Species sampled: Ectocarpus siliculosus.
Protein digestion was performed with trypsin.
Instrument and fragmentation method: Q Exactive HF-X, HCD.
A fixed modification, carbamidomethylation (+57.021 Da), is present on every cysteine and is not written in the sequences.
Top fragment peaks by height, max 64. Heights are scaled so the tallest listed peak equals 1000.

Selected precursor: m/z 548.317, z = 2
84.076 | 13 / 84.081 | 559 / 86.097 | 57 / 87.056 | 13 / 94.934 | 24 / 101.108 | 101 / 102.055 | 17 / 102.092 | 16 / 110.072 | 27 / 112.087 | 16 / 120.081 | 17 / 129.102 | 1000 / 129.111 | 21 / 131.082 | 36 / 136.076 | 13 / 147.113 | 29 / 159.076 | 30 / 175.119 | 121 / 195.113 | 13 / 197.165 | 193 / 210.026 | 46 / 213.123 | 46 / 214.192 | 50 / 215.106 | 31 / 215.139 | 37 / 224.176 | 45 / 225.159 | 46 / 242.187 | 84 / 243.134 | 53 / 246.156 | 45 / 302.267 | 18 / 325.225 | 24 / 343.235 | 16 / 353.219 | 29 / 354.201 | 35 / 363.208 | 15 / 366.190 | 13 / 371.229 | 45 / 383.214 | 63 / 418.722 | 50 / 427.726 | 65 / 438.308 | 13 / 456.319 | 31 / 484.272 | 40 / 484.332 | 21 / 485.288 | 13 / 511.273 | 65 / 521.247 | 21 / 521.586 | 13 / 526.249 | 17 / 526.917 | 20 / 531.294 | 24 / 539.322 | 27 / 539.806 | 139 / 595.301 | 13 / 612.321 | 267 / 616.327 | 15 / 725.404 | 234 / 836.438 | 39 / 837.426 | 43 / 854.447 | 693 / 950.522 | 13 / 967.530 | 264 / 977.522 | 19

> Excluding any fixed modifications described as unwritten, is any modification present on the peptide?
Nope.

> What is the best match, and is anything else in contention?
- KIEITQHAR	99%

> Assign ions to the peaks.
- 84.081: immonium K-NH3
- 86.097: immonium L/I
- 101.108: a1
- 102.055: immonium E
- 110.072: immonium H
- 112.087: immonium R-NH3
- 175.119: y1
- 214.192: a2
- 215.139: internal IT
- 224.176: b2-H2O
- 225.159: b2-NH3
- 242.187: b2
- 243.134: internal IE
- 246.156: y2
- 343.235: a3
- 353.219: b3-H2O
- 354.201: b3-NH3
- 363.208: y6^2+
- 366.190: y3-NH3
- 371.229: b3
- 383.214: y3
- 418.722: y7-H2O^2+
- 427.726: y7^2+
- 484.272: y8^2+
- 511.273: y4
- 539.806: precursor-NH3^2+
- 595.301: y5-NH3
- 612.321: y5
- 725.404: y6
- 836.438: y7-H2O
- 837.426: y7-NH3
- 854.447: y7
- 967.530: y8